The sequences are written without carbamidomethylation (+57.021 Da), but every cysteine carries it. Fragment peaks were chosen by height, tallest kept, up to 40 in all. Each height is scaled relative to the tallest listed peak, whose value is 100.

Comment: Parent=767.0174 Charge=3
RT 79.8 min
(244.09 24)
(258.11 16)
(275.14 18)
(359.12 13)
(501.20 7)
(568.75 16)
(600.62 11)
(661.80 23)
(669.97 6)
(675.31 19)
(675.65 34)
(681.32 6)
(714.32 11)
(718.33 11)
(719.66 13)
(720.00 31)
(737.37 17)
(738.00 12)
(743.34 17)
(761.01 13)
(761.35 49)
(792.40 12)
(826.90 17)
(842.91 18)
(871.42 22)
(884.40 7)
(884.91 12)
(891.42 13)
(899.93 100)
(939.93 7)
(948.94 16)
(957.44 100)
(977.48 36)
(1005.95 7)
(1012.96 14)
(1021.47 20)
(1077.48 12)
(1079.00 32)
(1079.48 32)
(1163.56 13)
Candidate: AADQN(deam)GGGGRHNWGQGFRLGDQ
Conf.: 90%
PTMs: deamidation on N5; Formula: C95H139N35O33; Monoisotopic mass: 2298.0275 Da; Error: +1.3 ppm; Share of listed intensity explained: 73%; Bond coverage: 10 of 21; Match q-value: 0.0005; Protein match: Derlin-1 (Derl1, Q99J56); Neutral mass: 2298.030 Da; Residues whose order the peaks leave open: G8-N12, G14-Q15, G16-Q22
Matched peaks: 792.40 y7, 977.48 y9, 1163.56 y10, 842.91 y15++, 871.42 y16++, 899.93 y17++, 957.44 y18++, 1021.47 y19++, 681.32 y19+++, 1079.00 y20++, 719.66 y20+++, 743.34 y21+++, 258.11 b3, 501.20 b5, 568.75 b12++, 661.80 b13++, 244.09 y2-H2O, 891.42 y17-NH3++, 948.94 y18-NH3++, 1012.96 y19-NH3++, 761.01 parent-H2O+++, 761.35 parent-NH3+++, 359.12 int DQN(deam), 720.00 y20+++ 13C

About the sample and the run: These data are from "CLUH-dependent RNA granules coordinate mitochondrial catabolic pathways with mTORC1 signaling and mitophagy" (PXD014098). Material from Mus musculus was analysed. Experimental condition: material: primary hepatocytes; genotype: liver-specific Cluh knockout. Digestion of the proteins employed trypsin. The measurements used Q Exactive as the mass spectrometer and HCD for fragmentation.